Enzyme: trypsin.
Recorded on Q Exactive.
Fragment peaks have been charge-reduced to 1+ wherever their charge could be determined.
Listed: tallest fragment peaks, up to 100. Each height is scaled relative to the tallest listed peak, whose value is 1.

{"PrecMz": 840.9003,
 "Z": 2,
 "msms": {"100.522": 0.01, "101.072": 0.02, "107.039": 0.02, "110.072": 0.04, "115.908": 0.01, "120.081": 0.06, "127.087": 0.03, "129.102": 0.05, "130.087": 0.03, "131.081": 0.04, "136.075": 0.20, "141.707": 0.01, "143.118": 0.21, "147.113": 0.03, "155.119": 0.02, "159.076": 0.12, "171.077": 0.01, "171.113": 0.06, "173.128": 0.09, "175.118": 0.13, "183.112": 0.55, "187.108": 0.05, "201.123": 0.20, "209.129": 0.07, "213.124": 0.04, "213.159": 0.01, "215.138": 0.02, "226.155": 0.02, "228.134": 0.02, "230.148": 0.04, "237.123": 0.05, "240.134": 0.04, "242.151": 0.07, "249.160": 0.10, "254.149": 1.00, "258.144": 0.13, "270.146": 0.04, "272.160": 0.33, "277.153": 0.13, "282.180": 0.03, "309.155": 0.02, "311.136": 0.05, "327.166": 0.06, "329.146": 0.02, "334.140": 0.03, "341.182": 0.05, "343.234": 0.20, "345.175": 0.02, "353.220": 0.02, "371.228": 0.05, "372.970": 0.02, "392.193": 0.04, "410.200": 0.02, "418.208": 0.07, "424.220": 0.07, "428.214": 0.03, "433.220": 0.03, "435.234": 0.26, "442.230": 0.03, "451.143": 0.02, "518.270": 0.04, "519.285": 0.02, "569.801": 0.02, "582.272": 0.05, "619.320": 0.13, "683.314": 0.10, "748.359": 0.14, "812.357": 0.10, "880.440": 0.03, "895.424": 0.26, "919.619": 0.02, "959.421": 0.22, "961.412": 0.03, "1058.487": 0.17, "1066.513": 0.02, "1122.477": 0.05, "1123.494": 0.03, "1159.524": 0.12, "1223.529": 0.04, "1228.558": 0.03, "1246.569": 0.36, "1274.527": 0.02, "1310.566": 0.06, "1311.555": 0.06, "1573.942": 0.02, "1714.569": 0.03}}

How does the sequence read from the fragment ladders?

Charge 2+ and m/z 840.9003 put the neutral mass of the precursor at 1679.786 Da.

y ladder as read from the C-terminus, with water plus a proton (19.018) as the base:
y1 175.118: +156.100 = R
y3 435.234: +260.116 = possibly L/I + M(+15.99), or P + Y
y4 582.272: +147.038 = M(+15.99)
y5 683.314: +101.042 = T
y6 812.357: +129.043 = E
y7 959.421: +147.064 = F
y8 1122.477: +163.056 = Y
y9 1223.529: +101.052 = T
y10 1310.566: +87.037 = S
The last y ion falls 370.23 short of MH+, which corresponds to an unread stretch

The b-ion series, read from the N-terminus, with a start of 1.007 (one proton):
b2 201.123: +200.116 = possibly L/I + S, or T + V
b3 272.160: +71.037 = A
b4 371.228: +99.068 = V
b 1246.569: +875.341 = an unread stretch
What is left from the last b ion to MH+ less water: 416.21 = an unread stretch

What the steps support is (200.116 Da)AVSTYFETM[Oxidation](260.116 Da)R; they leave the rest open.

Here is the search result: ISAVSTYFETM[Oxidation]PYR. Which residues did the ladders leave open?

The gap of 200.116 is IS, calculated 200.116.
The gap of 260.116 is PY, calculated 260.116.
The peptide's calculated mass is 1679.787 Da.

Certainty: 0.99
Identified fragments:
120.08	F immonium
131.08	SA-CO internal
136.08	Y immonium
143.12	AV-CO internal
159.08	SA internal
171.11	AV internal
173.13	a(2)
175.12	y(1)
183.11	b(2)-H2O
187.11	VS internal
201.12	b(2)
240.13	SAV-H2O internal
254.15	b(3)-H2O
258.14	SAV internal
272.16	b(3)
311.14	YF internal
343.23	a(4)
345.18	SAVS internal
353.22	b(4)-H2O
371.23	b(4)
418.21	y(3)-NH3
435.23	y(3)
518.27	y(4)-CH4SO
582.27	y(4)
619.32	y(5)-CH4SO
683.31	y(5)
748.36	y(6)-CH4SO
812.36	y(6)
895.42	y(7)-CH4SO
959.42	y(7)
1058.49	y(8)-CH4SO
1122.48	y(8)
1223.53	y(9)
1228.56	b(11)-H2O
1246.57	b(11)
1310.57	y(10)